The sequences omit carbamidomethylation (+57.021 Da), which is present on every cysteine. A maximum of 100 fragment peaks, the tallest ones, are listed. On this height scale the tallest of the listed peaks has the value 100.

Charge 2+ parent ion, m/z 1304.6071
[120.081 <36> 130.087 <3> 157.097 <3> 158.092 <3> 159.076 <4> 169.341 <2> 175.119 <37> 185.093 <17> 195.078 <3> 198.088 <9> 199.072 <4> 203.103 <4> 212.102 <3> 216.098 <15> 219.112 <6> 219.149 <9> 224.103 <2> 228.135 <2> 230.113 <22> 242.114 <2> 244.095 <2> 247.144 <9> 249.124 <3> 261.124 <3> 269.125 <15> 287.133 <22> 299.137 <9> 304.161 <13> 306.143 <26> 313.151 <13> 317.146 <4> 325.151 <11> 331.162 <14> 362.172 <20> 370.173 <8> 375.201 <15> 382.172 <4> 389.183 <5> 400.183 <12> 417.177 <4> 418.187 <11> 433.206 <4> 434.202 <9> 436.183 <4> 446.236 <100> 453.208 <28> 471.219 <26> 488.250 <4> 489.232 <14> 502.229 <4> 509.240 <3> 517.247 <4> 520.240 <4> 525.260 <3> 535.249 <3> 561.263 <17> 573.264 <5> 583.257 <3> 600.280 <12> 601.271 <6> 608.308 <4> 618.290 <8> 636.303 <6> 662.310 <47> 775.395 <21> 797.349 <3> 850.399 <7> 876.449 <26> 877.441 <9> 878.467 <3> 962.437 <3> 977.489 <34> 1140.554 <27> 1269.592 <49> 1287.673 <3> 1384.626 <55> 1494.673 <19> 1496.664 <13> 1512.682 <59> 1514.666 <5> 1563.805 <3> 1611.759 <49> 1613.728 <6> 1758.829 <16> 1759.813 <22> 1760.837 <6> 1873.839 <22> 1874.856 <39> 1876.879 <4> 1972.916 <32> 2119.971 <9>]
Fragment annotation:
175.119: y1
304.161: y2
375.201: y3
446.236: y4
561.263: y5
662.310: y6
775.395: y7
876.449: y8
977.489: y9
1140.554: y10
1269.592: y11
1384.626: y12
1512.682: y13
1611.759: y14
1758.829: y15
1873.839: y16
1972.916: y17
2119.971: y18
203.103: b2
331.162: b3
489.232: b5
636.303: b6
850.399: b8
158.092: y1-NH3
287.133: y2-NH3
1494.673: y13-H2O
185.093: b2-H2O
313.151: b3-H2O
400.183: b4-H2O
471.219: b5-H2O
618.290: b6-H2O
1613.728: b14-H2O
608.308: a6
159.076: SA internal
198.088: QS-H2O internal
212.102: TQ-H2O internal
216.098: QS internal
219.112: AF internal
219.149: FV-CO internal
228.135: VQ internal
230.113: TQ internal
244.095: QD internal
247.144: FV internal
299.137: TQS-H2O internal
306.143: SAF internal
317.146: TQS internal
362.172: FVD internal
433.206: AFVD internal
434.202: QSAF internal
509.240: FVDF internal
120.081: Imm-F
1874.856: y16 isotope
Candidate: TTQSAFVDFVQDEYTTLTDAAER (0.99)
Modified residues: none; Theoretical neutral mass: 2607.1977 Da; Error: +0.8 ppm; Share of listed intensity explained: 81%; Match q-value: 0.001; Precursor neutral mass: 2607.200 Da; Order taken from the database: S4-A5

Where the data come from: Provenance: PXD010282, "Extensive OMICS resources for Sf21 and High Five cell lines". Species listed for the study: Spodoptera frugiperda and Trichoplusia ni. The sample: strain: Sf21; material: cells; extract: tryptic peptides, high pH reversed-phase prefractionated; method: MaxQuant Andromeda peak list, HCD FTMS. Proteins were digested with trypsin. Note that fragments of known charge are reported as if singly charged.